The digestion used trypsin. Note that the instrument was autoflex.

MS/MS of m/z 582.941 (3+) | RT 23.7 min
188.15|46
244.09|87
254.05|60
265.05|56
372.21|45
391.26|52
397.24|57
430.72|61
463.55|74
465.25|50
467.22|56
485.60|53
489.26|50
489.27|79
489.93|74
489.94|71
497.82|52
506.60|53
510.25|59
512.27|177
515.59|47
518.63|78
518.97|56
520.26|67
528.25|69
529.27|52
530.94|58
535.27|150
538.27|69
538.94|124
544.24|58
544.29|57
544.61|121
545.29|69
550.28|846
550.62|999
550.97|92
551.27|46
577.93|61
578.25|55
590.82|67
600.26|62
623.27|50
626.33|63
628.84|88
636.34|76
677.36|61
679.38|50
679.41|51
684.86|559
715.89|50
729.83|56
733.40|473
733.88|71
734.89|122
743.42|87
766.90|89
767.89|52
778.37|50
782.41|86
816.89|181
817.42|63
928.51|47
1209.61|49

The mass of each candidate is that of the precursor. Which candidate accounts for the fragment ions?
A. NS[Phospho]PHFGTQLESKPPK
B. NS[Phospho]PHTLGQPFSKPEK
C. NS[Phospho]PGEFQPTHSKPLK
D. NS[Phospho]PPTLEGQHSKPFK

NS[Phospho]PPTLEGQHSKPFK, listed as D. Matched b and y ion counts: 3 for A, 3 for B, 3 for C and 8 for D.

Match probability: 99%
What each peak is:
550.62  precursor-H3PO4+++ M+1
550.28  precursor-H3PO4+++
684.86  y12++
733.40  y13++
816.89  y14++
743.42  y6
636.34  y11++
520.26  y9-H2O++
254.05  a2
529.27  y9++
778.37  b8-H3PO4
928.51  y8
372.21  y6++